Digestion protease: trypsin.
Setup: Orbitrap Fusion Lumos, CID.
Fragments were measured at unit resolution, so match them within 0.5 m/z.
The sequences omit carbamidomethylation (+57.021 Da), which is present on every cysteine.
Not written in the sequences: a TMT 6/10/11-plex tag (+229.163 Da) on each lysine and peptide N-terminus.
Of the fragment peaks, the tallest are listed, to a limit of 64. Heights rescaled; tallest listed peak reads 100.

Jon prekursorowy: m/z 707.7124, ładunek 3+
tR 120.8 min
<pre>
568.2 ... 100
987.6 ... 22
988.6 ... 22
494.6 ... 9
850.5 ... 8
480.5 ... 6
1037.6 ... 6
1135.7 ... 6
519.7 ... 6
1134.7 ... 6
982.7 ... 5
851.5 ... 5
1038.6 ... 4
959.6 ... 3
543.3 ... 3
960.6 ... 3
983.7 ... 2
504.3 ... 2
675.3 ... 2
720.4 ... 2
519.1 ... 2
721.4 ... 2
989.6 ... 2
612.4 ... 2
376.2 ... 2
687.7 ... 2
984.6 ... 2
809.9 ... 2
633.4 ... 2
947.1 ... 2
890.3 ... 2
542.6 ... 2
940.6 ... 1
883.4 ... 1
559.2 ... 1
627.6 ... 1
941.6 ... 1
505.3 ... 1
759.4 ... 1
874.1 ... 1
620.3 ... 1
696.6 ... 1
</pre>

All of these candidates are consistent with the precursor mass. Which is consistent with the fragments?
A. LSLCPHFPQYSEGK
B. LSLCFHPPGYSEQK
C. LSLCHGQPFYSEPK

B = LSLCFHPPGYSEQK. A count of matched b and y ions gives 7 for A, 17 for B and 4 for C.

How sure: 0.99
Assignments: b6++ 494.6, y2 504.3, y7++ 519.7, b3 543.3, y8++ 568.2, y4 720.4, b5 850.5, b5 iso1 851.5, a6 959.6, b6 987.6, y7 1037.6, y7 iso1 1038.6, y8 1134.7